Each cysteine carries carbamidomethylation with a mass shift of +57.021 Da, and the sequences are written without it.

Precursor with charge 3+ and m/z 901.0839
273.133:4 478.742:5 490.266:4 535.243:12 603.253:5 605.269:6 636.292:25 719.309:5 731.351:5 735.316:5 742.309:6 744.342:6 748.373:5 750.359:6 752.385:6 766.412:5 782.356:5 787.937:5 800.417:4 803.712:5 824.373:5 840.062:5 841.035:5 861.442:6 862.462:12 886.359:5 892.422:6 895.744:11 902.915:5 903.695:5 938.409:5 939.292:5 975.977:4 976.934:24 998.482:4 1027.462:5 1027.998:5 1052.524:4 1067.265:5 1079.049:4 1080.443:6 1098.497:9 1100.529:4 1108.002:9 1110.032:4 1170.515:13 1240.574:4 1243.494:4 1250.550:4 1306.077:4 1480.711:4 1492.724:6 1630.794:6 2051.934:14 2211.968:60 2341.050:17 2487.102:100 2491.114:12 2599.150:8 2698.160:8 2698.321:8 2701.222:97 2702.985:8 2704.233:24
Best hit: TLFQCVCYHPEEFQIITSGTDR
Conf.: probable, 90%
Chemical formula: C118H177N31O38S2
Mass error: -0.5 ppm
From protein: Cilia- and flagella-associated protein 52 (Cfap52, Q5F201)
Species: Mus musculus
Precursor neutral mass: 2700.230 Da
Cleavage: one end was not made by the enzyme
Peaks accounted for: 2487.102 is y20, 2701.222 is prec, 2211.968 is y18, 636.292 is y6, 976.934 is b15^2, 2051.934 is y17, 1170.515 is y19^2, 862.462 is y8, 535.243 is y5, 1492.724 is y13, 731.351 is b6-18, 490.266 is b4

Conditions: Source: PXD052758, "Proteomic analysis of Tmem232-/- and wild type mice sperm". The sample was obtained from Mus musculus. Recorded for this sample: material: sperm from caudal epididymis; time: 8 weeks old; multiplexed genotypes: Tmem232 knockout and wild type. Peptides were generated by digestion with trypsin. Spectra were acquired on timsTOF Pro. Charge deconvolution was applied to those fragments whose charge was readable.